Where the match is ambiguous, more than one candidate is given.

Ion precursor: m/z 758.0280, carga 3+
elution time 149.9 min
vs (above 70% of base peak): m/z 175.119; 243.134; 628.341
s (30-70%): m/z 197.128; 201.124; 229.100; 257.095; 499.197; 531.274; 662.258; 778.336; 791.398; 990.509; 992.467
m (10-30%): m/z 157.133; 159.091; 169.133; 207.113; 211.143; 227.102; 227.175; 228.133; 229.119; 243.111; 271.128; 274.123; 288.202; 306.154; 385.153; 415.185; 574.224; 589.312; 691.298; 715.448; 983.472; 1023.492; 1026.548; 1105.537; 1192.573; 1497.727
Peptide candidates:
1. C(+39.99)LQNYIPAHSLTLSC(+57.02)PVC(+57.02)R - 75%
2. other - 25%
Observed mass: 2271.062 Da
Peak labels: y1 = 175.119; y4 = 531.274; y5 = 691.298; y6 = 778.336; y8 = 992.467; y9 = 1105.537; y10 = 1192.573; y13 = 1497.727; b2 = 257.095; b3 = 385.153; b4 = 499.197; b5 = 662.258; b14++ = 791.398; a2 = 229.100; PV-CO internal = 169.133; PV internal = 197.128; SL internal = 201.124; IP internal = 211.143; PAH internal = 306.154

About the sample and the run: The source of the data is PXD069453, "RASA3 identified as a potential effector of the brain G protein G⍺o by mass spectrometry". Origin (species): Mus musculus. Conditions of this sample: material: whole brain lysate immunoprecipitate; treatment: anti-Gαo IP, GDP; dose: 100 µM nucleotide; extract: gel plug in-gel tryptic digest. Enzymatic digestion was performed using trypsin. Acquisition instrument: Q Exactive Plus.